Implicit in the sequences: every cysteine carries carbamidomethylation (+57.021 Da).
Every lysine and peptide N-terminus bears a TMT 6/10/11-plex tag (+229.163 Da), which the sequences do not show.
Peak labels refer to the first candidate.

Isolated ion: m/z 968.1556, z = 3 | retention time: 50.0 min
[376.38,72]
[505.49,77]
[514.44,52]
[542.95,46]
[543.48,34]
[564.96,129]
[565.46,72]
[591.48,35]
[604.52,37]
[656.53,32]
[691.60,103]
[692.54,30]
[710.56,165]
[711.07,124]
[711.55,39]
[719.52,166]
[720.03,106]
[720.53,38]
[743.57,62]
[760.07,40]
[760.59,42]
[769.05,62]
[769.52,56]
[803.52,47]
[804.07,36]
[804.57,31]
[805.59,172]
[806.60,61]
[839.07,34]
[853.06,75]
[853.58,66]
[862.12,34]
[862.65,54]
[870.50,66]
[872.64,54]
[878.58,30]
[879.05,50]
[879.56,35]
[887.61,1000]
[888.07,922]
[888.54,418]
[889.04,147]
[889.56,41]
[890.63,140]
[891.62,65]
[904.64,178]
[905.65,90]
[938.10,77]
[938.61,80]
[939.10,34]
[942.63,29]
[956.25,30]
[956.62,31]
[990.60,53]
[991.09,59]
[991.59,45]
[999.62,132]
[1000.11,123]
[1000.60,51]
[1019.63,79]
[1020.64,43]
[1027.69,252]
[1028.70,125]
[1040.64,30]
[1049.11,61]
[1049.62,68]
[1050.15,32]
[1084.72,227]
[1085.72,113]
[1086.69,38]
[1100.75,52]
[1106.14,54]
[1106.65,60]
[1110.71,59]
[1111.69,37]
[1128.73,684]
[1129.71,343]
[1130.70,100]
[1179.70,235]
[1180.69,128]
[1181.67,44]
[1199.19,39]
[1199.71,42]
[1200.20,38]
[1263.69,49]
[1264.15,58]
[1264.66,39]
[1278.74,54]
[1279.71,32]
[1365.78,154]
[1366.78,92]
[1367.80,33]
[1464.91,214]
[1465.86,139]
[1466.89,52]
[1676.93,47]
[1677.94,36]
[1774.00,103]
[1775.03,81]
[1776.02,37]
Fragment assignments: 376.38 (y1 +K), 505.49 (y2 +E), 691.60 (y3 +W), 805.59 (y4 +N), 904.64 (y5 +V), 1019.63 (y6 +D), 1179.70 (y7 +C), 1278.74 (y8 +V), 1365.78 (y9 +S), 1464.91 (y10 +V), 1676.93 (y12 +PN(+0.98)), 839.07 (y12 2+), 1774.00 (y13 +P), 887.61 (y13 2+), 938.10 (y14 2+ +T), 656.53 (b4), 743.57 (b5 +S), 890.63 (b6 +F), 1027.69 (b7 +H), 514.44 (b7 2+), 1128.73 (b8 +T), 564.96 (b8 2+), 719.52 (b11 2+ +PPN(+0.98)), 769.05 (b12 2+ +V), 862.12 (b14 2+ +SV), 999.62 (b16 2+ +CD), 1049.11 (b17 2+ +V), 1106.14 (b18 2+ +N), 1199.19 (b19 2+ +W), 1263.69 (b20 2+ +E), 872.64 (b6-H2O), 1110.71 (b8-H2O), 710.56 (b11-H2O 2+), 1100.75 (a8), 692.54 (y3 M+1), 806.60 (y4 M+1), 891.62 (b6 M+1), 905.65 (y5 M+1), 1020.64 (y6 M+1), 1028.70 (b7 M+1), 1129.71 (b8 M+1), 1180.69 (y7 M+1), 1279.71 (y8 M+1), 1366.78 (y9 M+1), 1465.86 (y10 M+1), 1677.94 (y12 M+1), 1775.03 (y13 M+1)
ID: LNQASFHTPPN(+0.98)VSVCDVNWEK with an M+1 precursor 0.90
Formula: C123[13C]8H199N31[15N]2O39S; Observed mass: 2901.445 Da (M+1 peak); Order not shown by the fragments: L1-A4, P10-N11

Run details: Sample conditions: organism: Mus musculus; material: cerebral cortex; time: adult; extract: N-glycopeptides (HILIC and multi-lectin enrichment, PNGase F deglycosylated); fraction: 11. Enzyme used for proteolysis: trypsin. Spectra were acquired by CID fragmentation; the instrument was Orbitrap Fusion Lumos. Fragments were measured at unit resolution, so match them within 0.5 m/z.